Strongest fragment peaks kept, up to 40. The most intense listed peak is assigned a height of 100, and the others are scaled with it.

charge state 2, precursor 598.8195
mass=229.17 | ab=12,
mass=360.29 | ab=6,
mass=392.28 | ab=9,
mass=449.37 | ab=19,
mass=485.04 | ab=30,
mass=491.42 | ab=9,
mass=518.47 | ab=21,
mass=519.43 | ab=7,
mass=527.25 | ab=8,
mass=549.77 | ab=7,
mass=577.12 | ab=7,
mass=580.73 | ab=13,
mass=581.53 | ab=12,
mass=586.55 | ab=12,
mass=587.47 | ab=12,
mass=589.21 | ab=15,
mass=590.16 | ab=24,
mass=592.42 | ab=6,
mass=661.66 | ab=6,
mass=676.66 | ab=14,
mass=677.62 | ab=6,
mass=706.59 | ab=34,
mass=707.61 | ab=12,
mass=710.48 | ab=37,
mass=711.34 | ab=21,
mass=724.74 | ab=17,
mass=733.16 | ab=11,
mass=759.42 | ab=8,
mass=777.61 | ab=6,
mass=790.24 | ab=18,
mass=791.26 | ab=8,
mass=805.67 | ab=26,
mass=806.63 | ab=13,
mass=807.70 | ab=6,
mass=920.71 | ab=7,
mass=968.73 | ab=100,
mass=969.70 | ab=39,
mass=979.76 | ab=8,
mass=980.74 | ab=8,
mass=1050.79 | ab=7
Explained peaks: 592.42 [y5] | 706.59 [y6] | 805.67 [y7] | 968.73 [y8] | 485.04 [y8^2] | 549.77 [y9^2] | 229.17 [b2] | 392.28 [b3] | 491.42 [b4] | 979.76 [b8] | 1050.79 [b9] | 587.47 [b5-18] | 590.16 [precursor-18^2] | 707.61 [y6 13C] | 806.63 [y7 13C] | 969.70 [y8 13C]
Peptide: VEYVNNFLAK (prob. 0.99)
Formula: C56H85N13O16
Calculated mass: 1195.6237 Da
Precursor error: +0.6 ppm
Intensity explained: 54%
Backbone bonds with an ion: 7 of 9
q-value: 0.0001
Measured neutral mass: 1195.624 Da

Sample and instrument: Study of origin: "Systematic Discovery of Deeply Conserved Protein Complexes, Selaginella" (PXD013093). Source species: Selaginella moellendorffii. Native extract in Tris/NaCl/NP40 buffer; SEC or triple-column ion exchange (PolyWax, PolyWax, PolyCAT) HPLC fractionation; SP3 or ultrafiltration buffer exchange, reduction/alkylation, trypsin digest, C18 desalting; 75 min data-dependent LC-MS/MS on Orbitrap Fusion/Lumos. Sample conditions: run type: fraction series; material: green tissue; extract: native protein extract, size exclusion chromatography; fraction: SEC fraction 26. The proteins underwent trypsin digestion. The instrument was Orbitrap Fusion Lumos. Low-resolution MS/MS; allow 0.5 m/z on fragment masses.